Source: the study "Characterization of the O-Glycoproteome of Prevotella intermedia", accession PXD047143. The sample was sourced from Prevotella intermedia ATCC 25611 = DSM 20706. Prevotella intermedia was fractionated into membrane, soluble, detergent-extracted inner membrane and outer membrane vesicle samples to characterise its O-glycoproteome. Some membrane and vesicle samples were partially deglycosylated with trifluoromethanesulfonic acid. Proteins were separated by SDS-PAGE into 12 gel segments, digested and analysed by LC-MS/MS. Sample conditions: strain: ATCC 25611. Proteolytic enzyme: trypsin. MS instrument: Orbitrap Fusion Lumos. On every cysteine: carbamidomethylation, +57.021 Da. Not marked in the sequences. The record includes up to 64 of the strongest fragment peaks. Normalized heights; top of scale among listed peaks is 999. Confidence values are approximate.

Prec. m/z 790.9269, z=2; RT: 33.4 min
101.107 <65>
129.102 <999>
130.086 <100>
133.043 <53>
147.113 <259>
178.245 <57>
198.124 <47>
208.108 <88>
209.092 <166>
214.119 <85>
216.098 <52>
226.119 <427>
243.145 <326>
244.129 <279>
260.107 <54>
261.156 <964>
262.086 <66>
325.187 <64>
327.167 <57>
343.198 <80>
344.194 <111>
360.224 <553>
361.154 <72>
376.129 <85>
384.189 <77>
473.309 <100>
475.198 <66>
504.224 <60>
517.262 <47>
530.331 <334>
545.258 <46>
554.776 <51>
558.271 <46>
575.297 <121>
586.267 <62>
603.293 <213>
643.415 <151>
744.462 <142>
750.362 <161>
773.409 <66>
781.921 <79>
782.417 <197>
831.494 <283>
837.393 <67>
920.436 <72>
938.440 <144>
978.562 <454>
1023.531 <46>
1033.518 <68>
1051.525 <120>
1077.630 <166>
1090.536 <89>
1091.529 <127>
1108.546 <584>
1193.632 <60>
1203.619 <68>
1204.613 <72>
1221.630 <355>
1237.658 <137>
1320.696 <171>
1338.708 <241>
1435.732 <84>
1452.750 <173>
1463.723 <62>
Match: KNTCVFSTLGIVNK - high, 99%
Elemental formula: C69H117N19O21S
Calculated monoisotopic mass: 1579.8392 Da
Error: +0.0 ppm
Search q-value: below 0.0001
Neutral mass: 1579.839 Da
Residues the ladder does not order: none
Identified fragments:
- y1, 147.113
- y2, 261.156
- y3, 360.224
- y4, 473.309
- y5, 530.331
- y6, 643.415
- y7, 744.462
- y8, 831.494
- y9, 978.562
- y10, 1077.630
- y11, 1237.658
- y12, 1338.708
- y13, 1452.750
- b2, 243.145
- b3, 344.194
- b4, 504.224
- b5, 603.293
- b6, 750.362
- b7, 837.393
- b8, 938.440
- b9, 1051.525
- b10, 1108.546
- b10^2+, 554.776
- b11, 1221.630
- b12, 1320.696
- y1-18, 129.102
- y1-17, 130.086
- y2-17, 244.129
- y3-17, 343.198
- y13-17, 1435.732
- b2-17, 226.119
- b3-17, 327.167
- b5-17, 586.267
- b8-18, 920.436
- b9-18, 1033.518
- b9-18^2+, 517.262
- b10-18, 1090.536
- b10-17, 1091.529
- b11-18, 1203.619
- b11-17, 1204.613
- a1, 101.107
- a5, 575.297
- a9, 1023.531
- a11, 1193.632
- parent-18^2+, 781.921
- parent-17^2+, 782.417
- int VN, 214.119
- int NT, 216.098
- int CV, 260.107
- int TC, 262.086
- int TCV, 361.154
- int NTC, 376.129
- int NTCV, 475.198
- C(cam) immonium, 133.043